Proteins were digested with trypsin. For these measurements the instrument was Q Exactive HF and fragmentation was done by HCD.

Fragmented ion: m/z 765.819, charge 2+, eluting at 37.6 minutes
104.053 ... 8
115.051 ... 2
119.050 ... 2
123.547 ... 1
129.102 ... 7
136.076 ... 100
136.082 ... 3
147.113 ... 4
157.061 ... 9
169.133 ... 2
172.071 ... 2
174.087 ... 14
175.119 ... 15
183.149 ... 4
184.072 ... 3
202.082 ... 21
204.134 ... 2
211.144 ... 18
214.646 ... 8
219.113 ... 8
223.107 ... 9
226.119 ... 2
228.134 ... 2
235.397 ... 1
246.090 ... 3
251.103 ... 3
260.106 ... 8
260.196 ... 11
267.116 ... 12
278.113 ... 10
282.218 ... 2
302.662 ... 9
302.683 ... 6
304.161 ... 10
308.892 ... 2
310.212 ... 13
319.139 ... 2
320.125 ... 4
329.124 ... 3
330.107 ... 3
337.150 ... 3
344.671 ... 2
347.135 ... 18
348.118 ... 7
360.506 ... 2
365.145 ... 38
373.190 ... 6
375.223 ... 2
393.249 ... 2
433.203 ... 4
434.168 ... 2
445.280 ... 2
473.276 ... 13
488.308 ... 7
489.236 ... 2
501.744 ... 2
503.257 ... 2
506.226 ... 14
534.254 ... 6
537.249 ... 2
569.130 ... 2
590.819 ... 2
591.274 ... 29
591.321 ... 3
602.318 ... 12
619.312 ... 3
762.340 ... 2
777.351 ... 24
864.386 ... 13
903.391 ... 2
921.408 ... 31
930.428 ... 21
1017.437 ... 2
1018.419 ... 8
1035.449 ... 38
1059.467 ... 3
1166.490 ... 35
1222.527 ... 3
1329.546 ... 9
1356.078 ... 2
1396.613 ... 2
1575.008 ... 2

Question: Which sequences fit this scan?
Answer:
1. NSYMNGSWGTEER, probability 99%

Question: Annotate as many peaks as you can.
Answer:
immonium M	104.053
immonium Y	136.076
NG internal	172.071
a2	174.087
y1	175.119
b2-H2O	184.072
b2	202.082
SY-CO internal	223.107
MN internal	246.090
SY internal	251.103
y2	304.161
a3	337.150
b3-H2O	347.135
b3-NH3	348.118
b3	365.145
y3	433.203
y4	534.254
y5	591.274
y6	777.351
y7	864.386
y8-H2O	903.391
y8	921.408
y9-H2O	1017.437
y9-NH3	1018.419
y9	1035.449
y10	1166.490
y11	1329.546

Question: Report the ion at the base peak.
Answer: Peak m/z 136.076 -> immonium Y: the immonium ion of tyrosine.

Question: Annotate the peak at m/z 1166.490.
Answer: m/z 1166.490 is labelled y10, which refers to the last 10 residues (MNGSWGTEER), charge 1+.

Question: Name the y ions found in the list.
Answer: y1, y2, y3, y4, y5, y6, y7, y8, y9, y10 and y11.